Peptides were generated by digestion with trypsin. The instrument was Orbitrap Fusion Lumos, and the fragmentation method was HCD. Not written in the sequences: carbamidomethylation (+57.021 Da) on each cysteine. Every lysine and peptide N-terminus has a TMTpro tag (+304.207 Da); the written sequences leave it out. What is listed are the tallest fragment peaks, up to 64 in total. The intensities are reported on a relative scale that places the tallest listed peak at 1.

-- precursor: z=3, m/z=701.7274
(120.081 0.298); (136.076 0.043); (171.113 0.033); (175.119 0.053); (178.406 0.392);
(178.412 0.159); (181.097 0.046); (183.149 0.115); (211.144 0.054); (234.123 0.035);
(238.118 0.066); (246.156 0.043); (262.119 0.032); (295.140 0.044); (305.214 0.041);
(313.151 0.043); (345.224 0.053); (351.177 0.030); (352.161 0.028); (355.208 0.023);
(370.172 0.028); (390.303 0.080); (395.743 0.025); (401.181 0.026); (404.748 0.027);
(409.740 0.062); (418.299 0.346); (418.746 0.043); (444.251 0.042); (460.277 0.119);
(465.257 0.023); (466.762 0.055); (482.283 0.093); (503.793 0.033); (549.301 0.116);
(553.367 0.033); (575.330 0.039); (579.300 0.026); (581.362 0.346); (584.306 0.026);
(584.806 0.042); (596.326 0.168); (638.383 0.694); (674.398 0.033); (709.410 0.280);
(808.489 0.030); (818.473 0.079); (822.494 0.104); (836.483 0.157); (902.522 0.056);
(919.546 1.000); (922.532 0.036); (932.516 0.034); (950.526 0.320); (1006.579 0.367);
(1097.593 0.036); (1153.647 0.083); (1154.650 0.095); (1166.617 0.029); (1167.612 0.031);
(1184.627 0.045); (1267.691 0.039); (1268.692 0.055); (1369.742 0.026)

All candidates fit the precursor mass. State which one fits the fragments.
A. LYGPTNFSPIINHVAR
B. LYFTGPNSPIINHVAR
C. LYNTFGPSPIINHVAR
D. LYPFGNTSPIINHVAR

Choice A, LYGPTNFSPIINHVAR. Series b and y, matched ions: 21 for A, 16 for B, 16 for C and 16 for D.

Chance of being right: 0.99
Fragment ions: 919.546 (y8); 638.383 (b3); 1006.579 (y9); 581.362 (b2); 418.299 (b1); 950.526 (b6); 120.081 (Imm-F); 709.410 (y6); 596.326 (y5); 836.483 (b5); 460.277 (y8(2+)); 183.149 (int. PI-CO); 822.494 (y7); 1154.650 (y10 iso1); 482.283 (y4); 1153.647 (y10); 390.303 (a1); 818.473 (b5-H2O); 902.522 (y8-NH3); 1268.692 (y11 iso1); 211.144 (int. PI); 345.224 (y3); 175.119 (y1); 1184.627 (b8); 295.140 (int. PTN-H2O); 246.156 (y2); 136.076 (Imm-Y); 313.151 (int. PTN); 305.214 (whole tag); 1267.691 (y11); 575.330 (int. PIINH); 922.532 (a6); 1097.593 (b7); 234.123 (int. NF-CO); 932.516 (b6-H2O); 553.367 (a2); 503.793 (y9(2+)); 171.113 (int. VA); 674.398 (int. PIINHV); 262.119 (int. NF); 1167.612 (b8-H2O iso1); 808.489 (a5); 351.177 (int. NHV); 1166.617 (b8-H2O); 370.172 (int. GPTN); 579.300 (y5-NH3); 355.208 (y6(2+)); 465.257 (y4-NH3)